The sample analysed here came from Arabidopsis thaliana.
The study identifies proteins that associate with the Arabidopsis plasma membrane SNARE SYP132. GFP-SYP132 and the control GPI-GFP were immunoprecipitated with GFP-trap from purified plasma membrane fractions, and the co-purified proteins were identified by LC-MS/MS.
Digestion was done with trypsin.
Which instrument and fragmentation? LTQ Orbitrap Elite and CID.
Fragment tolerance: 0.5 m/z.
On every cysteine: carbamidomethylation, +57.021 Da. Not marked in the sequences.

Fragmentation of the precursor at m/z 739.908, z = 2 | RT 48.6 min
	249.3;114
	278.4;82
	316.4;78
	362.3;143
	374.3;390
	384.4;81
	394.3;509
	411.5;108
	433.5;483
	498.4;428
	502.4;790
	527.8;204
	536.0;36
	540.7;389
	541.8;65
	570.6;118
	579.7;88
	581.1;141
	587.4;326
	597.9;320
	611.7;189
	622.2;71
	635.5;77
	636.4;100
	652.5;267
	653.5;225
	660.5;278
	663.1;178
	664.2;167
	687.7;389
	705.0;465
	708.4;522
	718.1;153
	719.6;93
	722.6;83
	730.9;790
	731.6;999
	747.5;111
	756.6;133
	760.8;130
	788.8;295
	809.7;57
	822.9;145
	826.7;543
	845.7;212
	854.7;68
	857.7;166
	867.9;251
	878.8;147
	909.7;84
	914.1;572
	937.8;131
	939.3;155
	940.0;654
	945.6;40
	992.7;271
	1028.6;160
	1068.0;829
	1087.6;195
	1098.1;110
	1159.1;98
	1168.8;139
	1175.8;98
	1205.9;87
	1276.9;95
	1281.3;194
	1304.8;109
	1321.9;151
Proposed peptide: PGSGLQLTNISHVR (prob. 0.99)
Modifications: none | Formula: C63H107N21O20 | Calculated mass: 1477.8001 Da | Explained intensity: 28% | Cleavages seen: 9 of 13 | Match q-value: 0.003 | Neutral mass: 1477.801 Da | Cleavage: one end was not made by the enzyme | Residues the ladder does not order: P1-G2, S3-L5, T8-N9
Peak assignments:
384.4	a5
411.5	y3
498.4	y4
540.7	b6
541.8	b6 13C
611.7	y5
635.5	b7-H2O
663.1	y12^2
730.9	parent-H2O^2
809.7	y7-NH3
826.7	y7
940.0	y8
1068.0	y9
1205.9	b12
1304.8	b13